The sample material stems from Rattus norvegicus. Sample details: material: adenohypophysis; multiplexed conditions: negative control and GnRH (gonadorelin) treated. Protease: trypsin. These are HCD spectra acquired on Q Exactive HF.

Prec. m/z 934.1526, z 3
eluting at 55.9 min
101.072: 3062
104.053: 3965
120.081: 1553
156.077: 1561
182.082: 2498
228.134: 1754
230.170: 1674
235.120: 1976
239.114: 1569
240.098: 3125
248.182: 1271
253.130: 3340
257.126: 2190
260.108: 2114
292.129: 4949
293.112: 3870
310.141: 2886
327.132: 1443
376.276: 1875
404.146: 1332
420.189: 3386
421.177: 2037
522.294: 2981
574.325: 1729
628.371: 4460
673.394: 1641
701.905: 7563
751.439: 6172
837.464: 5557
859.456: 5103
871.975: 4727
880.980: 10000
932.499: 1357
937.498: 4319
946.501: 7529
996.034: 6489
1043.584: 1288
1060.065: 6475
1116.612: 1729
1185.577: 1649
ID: [TMT6plex]-DK[TMT6plex]EPDVLFVGDSMVQLMQQY
Confidence: confident
PTMs: a TMT 6/10/11-plex tag on the N-terminus and a TMT 6/10/11-plex tag on K2 | Elemental formula: C119[13C]8H200N26[15N]2O38S2 | Theoretical neutral mass: 2799.4229 Da | Error: +4.7 ppm | Matched intensity: 78% | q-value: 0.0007 | Protein match: Platelet-activating factor acetylhydrolase IB subunit alpha2 (Pafah1b2, O35264) | Organism: Rattus norvegicus | Residues whose order the peaks leave open: D1-D5, V6-L7, G10-D11, M17-Q18
Annotation: b12++ at 880.980 | b8++ at 701.905 | b13++ at 946.501 | b14++ at 996.034 | b15++ at 1060.065 | b9++ at 751.439 | b11++ at 837.464 | y2-H2O at 292.129 | b12-H2O++ at 871.975 | b7++ at 628.371 | b13-H2O++ at 937.498 | imm(M) at 104.053 | y2-NH3 at 293.112 | y3-H2O at 420.189 | imm(Q) at 101.072 | b5++ at 522.294 | y2 at 310.141 | y1 at 182.082 | internal QQ at 257.126 | internal MQ at 260.108 | y3-NH3 at 421.177 | internal VQ at 228.134 | b16++ at 1116.612 | tag ion at 230.170 | imm(F) at 120.081 | b5 at 1043.584